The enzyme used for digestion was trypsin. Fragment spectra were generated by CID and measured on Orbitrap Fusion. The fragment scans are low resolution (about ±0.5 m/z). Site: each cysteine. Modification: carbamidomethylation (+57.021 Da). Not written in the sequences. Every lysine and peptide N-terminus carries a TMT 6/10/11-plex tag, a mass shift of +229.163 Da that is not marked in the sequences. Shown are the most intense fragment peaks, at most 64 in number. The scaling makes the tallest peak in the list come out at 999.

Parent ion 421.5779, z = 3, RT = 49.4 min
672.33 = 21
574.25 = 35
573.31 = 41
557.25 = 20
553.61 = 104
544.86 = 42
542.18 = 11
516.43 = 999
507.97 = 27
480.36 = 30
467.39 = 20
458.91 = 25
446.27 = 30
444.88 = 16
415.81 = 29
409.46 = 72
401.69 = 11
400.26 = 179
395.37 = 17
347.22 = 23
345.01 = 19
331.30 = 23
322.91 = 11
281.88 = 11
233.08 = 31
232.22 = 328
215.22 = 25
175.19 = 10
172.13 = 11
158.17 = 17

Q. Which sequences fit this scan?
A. RGFVQVDGR (99%)

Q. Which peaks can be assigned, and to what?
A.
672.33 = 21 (?)
574.25 = 35 (?)
573.31 = 41 (b3-17)
557.25 = 20 (?)
553.61 = 104 (?)
544.86 = 42 (b8^2+)
542.18 = 11 (?)
516.43 = 999 (b7^2+)
507.97 = 27 (?)
480.36 = 30 (?)
467.39 = 20 (?)
458.91 = 25 (b6^2+)
446.27 = 30 (y4)
444.88 = 16 (?)
415.81 = 29 (precursor-18^3+)
409.46 = 72 (b5^2+)
401.69 = 11 (?)
400.26 = 179 (b5-18^2+)
395.37 = 17 (?)
347.22 = 23 (y3)
345.01 = 19 (?)
331.30 = 23 (?)
322.91 = 11 (?)
281.88 = 11 (?)
233.08 = 31 (?)
232.22 = 328 (y2)
215.22 = 25 (?)
175.19 = 10 (?)
172.13 = 11 (?)
158.17 = 17 (?)

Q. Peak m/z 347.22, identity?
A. That peak, m/z 347.22, is y3: the last 3 residues (DGR), charge 1+.

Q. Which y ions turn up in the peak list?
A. y2, y3 and y4.

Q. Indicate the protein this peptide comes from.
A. Glycine cleavage system protein L (PAPYR_5544, A0ABQ8UH81), residues 317 to 325 (shared; other genes: 2).

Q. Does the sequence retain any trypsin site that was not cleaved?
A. The peptide has 1, after R1.